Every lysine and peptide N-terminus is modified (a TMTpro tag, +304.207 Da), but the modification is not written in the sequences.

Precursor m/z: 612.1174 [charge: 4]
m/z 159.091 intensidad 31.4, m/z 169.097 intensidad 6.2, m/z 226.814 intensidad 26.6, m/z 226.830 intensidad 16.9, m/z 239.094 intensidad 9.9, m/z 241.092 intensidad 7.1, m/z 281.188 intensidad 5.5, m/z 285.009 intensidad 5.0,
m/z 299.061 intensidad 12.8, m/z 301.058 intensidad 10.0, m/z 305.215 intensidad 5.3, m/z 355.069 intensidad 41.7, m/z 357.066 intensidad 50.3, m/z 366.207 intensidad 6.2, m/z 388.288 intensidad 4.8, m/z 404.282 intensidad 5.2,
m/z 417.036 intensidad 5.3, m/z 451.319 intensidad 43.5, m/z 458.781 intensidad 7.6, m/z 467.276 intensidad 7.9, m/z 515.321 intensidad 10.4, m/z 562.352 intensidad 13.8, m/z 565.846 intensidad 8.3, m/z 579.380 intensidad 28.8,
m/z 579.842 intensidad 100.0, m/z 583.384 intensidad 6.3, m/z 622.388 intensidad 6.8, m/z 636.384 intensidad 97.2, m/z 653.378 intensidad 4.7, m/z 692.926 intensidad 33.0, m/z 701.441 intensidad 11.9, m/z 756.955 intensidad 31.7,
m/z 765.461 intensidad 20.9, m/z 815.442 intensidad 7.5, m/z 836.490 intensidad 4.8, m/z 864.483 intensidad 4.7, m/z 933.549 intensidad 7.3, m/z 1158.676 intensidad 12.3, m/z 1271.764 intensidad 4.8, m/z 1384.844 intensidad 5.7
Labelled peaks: 159.091 (Imm-W); 169.097 (int(PA)); 305.215 (cleaved tag); 451.319 (y1); 458.781 (b5^2); 467.276 (y5^2); 515.321 (b6^2); 562.352 (y2-NH3); 579.380 (y2); 579.842 (b7^2); 636.384 (b8^2); 692.926 (b9^2); 756.955 (b10^2); 765.461 (y3); 836.490 (y4); 933.549 (y5); 1158.676 (b7); 1271.764 (b8); 1384.844 (b9)
ID: RLNEVIELLQPAWQK, probability 99%
Theoretical neutral mass: 2444.4401 Da
Precursor error: +0.2 ppm
Explained intensity: 65%
Bonds covered: 10 of 14
Measured neutral mass: 2444.440 Da
Stretches of unproven order: R1-V5

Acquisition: The digesting enzyme was trypsin. Spectra were acquired on Orbitrap Fusion Lumos.